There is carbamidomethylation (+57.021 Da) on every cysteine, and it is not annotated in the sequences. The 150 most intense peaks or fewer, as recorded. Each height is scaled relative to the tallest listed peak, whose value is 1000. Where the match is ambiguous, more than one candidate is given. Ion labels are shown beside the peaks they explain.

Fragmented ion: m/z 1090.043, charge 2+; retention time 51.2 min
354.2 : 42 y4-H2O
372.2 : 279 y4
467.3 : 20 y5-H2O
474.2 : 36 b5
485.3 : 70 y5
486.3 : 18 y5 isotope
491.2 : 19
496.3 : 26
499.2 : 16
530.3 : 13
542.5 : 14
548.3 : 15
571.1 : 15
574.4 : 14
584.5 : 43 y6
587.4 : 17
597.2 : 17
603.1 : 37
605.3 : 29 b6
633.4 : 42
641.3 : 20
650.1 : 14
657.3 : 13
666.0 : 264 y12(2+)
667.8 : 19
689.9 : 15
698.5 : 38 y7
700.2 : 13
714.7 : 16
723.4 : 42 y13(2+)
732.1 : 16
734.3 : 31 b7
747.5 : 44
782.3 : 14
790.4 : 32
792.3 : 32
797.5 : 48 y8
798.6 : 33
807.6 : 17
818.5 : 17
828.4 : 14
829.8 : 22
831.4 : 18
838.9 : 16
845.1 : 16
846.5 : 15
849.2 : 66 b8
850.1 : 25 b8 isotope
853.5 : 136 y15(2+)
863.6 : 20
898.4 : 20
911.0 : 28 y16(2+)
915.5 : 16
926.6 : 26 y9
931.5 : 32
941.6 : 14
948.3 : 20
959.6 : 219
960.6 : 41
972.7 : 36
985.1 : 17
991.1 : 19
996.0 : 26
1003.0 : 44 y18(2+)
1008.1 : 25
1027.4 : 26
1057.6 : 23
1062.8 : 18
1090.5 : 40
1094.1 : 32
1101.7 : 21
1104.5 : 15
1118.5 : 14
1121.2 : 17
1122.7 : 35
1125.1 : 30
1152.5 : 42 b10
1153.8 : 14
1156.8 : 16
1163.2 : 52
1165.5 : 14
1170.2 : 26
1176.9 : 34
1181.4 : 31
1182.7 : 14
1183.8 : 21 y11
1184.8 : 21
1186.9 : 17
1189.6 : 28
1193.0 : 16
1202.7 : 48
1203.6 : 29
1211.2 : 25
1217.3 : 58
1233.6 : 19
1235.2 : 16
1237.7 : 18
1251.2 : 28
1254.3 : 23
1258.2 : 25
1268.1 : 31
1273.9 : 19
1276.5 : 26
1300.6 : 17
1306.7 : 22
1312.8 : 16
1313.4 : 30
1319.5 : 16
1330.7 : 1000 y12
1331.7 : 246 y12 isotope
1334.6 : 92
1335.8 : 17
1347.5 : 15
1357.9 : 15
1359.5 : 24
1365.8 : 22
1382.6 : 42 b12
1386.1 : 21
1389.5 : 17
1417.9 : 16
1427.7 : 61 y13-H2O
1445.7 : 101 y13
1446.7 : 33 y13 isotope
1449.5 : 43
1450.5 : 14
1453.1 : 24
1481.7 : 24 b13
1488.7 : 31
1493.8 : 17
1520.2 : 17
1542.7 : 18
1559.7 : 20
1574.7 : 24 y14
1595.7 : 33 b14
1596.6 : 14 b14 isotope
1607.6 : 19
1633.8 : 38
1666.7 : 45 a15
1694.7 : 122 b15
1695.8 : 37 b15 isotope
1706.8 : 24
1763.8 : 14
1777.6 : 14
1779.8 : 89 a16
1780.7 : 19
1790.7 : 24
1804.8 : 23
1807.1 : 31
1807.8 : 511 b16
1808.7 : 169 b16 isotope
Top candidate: SSALDMEN[Deamidated]FRTEVNVLPGAK
Match confidence: 99%
Competing matches: none close
Molecular formula: C93H151N25O33S | Calculated monoisotopic mass: 2178.0627 Da | Intensity explained: 58% | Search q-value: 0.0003 | From protein: Inter-alpha-trypsin inhibitor heavy chain H2 (ITIH2, P19823) | Measured neutral mass: 2178.071 Da

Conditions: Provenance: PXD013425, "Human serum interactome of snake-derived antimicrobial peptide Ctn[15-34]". Species sampled: Homo sapiens. Digestion protease: trypsin. Acquisition details: instrument LTQ Orbitrap Velos, fragmentation CID. Fragment m/z values are accurate only to about 0.5.